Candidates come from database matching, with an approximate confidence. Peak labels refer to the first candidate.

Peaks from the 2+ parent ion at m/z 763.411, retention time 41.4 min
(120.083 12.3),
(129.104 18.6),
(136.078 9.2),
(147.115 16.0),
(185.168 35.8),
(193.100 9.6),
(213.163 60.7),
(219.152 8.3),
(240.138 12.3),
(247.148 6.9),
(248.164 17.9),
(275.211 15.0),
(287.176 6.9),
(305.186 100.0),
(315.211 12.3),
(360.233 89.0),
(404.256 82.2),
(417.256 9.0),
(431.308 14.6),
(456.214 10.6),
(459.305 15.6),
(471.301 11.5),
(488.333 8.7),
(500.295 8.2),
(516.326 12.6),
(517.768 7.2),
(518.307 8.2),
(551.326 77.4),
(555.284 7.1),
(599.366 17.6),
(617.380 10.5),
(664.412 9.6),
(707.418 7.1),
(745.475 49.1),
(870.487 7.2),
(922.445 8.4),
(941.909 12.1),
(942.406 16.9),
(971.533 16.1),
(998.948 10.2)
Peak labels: 147.12 (y1); 275.21 (y2); 707.42 (y6); 870.49 (y7); 971.53 (y8); 240.14 (b2); 456.21 (b4); 555.28 (b5); 129.10 (y1-H2O); 120.08 (imm(F)); 136.08 (imm(Y))
Peptide candidates:
- (-17.03)-QKTDVTYFGIDKK	90%
Molecular formula: C70H108N16O22
Backbone bonds with an ion: 7 of 12
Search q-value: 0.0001
Protein match: Putative hemin transport system permease protein HrtB (BTBSAS_10223, A0A1D2KZ04)
Neutral mass: 1524.807 Da
Residues the ladder does not order: Q1-K2, T3-D4, F8-D11

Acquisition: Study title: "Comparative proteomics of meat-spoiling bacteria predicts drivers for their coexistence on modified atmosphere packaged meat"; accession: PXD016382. Experimental condition: material: bacterial cells; medium: meat simulation medium; time: exponential growth phase. The protease here was trypsin. Instrument and fragmentation method: Q Exactive HF-X, HCD.